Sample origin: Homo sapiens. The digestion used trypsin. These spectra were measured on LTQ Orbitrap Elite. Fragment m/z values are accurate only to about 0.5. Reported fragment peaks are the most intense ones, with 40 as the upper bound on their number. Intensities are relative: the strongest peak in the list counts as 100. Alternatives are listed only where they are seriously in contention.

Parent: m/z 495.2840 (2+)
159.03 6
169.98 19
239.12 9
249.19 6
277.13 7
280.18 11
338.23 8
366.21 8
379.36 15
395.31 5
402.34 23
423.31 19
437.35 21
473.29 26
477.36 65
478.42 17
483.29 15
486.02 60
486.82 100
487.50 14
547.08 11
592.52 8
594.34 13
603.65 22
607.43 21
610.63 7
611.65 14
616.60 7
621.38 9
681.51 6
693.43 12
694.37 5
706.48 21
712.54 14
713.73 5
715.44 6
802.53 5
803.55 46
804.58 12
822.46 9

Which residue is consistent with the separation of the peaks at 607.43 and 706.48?
Between the peaks lies a gap of 99.05, matching valine (V), for which the residue mass is 99.07.

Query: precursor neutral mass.
It comes to 988.553 Da, via (m/z − 1.00728) × 2.

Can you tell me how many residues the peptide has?
Peptide length = 8 residues.

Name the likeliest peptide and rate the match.
WPVDLVEK(+4.03) - 99%

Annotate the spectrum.
280.18: y2+, 379.36: y3+, 607.43: y5+, 706.48: y6+, 803.55: y7+, 402.34: y7++, 486.02: prec-H2O++, 804.58: y7+ 13C

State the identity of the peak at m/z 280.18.
The ion y2+ accounts for m/z 280.18: the last 2 residues (EK), charge 1+.

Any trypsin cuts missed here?
None.